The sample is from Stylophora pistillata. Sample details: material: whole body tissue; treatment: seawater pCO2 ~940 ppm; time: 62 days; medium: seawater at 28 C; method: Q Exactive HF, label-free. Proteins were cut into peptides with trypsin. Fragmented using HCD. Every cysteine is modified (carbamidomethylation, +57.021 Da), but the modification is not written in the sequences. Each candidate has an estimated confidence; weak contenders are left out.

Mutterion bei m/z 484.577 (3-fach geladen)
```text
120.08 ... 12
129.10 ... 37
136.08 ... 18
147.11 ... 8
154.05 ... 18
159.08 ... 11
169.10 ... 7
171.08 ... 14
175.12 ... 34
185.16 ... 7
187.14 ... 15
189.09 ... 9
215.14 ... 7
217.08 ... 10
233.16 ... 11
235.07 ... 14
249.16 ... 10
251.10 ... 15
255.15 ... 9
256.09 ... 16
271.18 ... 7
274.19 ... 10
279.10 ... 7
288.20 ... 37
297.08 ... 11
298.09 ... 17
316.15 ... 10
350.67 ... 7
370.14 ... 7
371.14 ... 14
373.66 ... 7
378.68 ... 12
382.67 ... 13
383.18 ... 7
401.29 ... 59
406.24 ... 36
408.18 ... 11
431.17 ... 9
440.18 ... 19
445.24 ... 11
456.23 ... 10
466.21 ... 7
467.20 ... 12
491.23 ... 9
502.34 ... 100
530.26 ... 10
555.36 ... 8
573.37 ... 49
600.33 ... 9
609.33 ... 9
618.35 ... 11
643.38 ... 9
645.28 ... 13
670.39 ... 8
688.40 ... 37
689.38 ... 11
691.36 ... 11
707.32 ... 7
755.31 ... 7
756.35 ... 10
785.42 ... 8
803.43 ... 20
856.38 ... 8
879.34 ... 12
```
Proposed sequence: SM[+15.9949]KGAGTDDATLIR
Reliability: very strong, 99%
Next best: -
Modifications: oxidation on M2; Monoisotopic mass: 1450.7086 Da; Share of listed intensity explained: 53%; Bond coverage: 9 of 13; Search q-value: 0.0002; Protein: Annexin (ANXA7, A0A2B4SSD9); Protein positions: 485-498; Measured neutral mass: 1450.709 Da
Fragment annotation: 159.08 (internal GT) | 171.08 (b2-64) | 175.12 (y1) | 187.14 (internal TL-28) | 189.09 (internal TD-28) | 215.14 (internal TL) | 217.08 (internal TD) | 235.07 (b2) | 271.18 (y2-17) | 288.20 (y2) | 316.15 (b7-18^2) | 373.66 (b8-18^2) | 382.67 (b8^2) | 401.29 (y3) | 431.17 (b9-18^2) | 440.18 (b9^2) | 491.23 (b5) | 502.34 (y4) | 555.36 (y5-18) | 573.37 (y5) | 600.33 (y12-18^2) | 609.33 (y12^2) | 670.39 (y6-18) | 688.40 (y6) | 803.43 (y7)